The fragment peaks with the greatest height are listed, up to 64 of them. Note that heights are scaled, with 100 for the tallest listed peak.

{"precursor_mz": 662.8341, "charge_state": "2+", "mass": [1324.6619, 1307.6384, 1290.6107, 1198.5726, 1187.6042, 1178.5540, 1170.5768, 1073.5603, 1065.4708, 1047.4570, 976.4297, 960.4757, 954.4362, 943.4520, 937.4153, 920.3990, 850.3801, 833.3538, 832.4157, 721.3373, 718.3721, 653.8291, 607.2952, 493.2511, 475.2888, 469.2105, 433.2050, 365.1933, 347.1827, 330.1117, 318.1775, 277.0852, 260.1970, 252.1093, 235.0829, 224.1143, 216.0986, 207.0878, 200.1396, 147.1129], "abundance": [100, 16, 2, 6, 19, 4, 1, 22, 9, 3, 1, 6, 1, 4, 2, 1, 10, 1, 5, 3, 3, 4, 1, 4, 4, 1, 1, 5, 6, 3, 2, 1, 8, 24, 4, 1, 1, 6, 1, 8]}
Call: HNLQNNESQLK [confident]
Modifications: none | Molecular formula: C54H89N19O20 | Monoisotopic mass: 1323.6531 Da | Order taken from the database: none
What each peak is: y1 147.1129 | y2 260.1970 | y4 475.2888 | y6 718.3721 | y7 832.4157 | y8 960.4757 | y9 1073.5603 | y10 1187.6042 | b2 252.1093 | b3 365.1933 | b4 493.2511 | b5 607.2952 | b6 721.3373 | b7 850.3801 | b8 937.4153 | b8++ 469.2105 | b9 1065.4708 | b10 1178.5540 | y8-NH3 943.4520 | y10-NH3 1170.5768 | b2-NH3 235.0829 | b3-H2O 347.1827 | b7-NH3 833.3538 | b9-H2O 1047.4570 | a2 224.1143 | prec-H2O++ 653.8291 | prec 1324.6619 | SQ internal 216.0986

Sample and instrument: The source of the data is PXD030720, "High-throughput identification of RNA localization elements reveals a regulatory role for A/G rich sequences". Taxonomy: Mus musculus. Sample conditions: material: RNA pull-down eluate from differentiated neuronal cell lysate; extract: desthiobiotinylated RNA affinity purification. Digestion protease: trypsin. MS used: Q Exactive HF. Note that fragments of known charge are reported as if singly charged.